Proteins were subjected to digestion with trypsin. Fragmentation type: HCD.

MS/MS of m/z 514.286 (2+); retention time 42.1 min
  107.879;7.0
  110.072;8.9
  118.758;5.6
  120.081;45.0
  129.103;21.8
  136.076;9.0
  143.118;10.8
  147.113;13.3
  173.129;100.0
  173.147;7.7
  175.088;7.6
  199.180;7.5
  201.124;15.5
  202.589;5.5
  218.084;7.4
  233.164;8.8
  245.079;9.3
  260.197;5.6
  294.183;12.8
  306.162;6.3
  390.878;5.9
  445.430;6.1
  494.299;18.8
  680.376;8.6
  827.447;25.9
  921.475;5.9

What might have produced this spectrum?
{"SIFWSLFK": 0.99}

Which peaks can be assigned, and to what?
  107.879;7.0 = ?
  110.072;8.9 = ?
  118.758;5.6 = ?
  120.081;45.0 = F immonium
  129.103;21.8 = y1-H2O
  136.076;9.0 = ?
  143.118;10.8 = ?
  147.113;13.3 = y1
  173.129;100.0 = a2
  173.147;7.7 = ?
  175.088;7.6 = ?
  199.180;7.5 = ?
  201.124;15.5 = b2
  202.589;5.5 = ?
  218.084;7.4 = ?
  233.164;8.8 = ?
  245.079;9.3 = ?
  260.197;5.6 = ?
  294.183;12.8 = y2
  306.162;6.3 = ?
  390.878;5.9 = ?
  445.430;6.1 = ?
  494.299;18.8 = y4
  680.376;8.6 = y5
  827.447;25.9 = y6
  921.475;5.9 = ?

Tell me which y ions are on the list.
y1, y2, y4, y5 and y6.

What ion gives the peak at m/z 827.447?
What appears at m/z 827.447 is y6, namely the last 6 residues (FWSLFK), charge 1+.

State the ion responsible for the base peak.
m/z 173.129 is identified as a2, representing the first 2 residues (SI), charge 1+, minus CO.

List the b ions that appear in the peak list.
b2.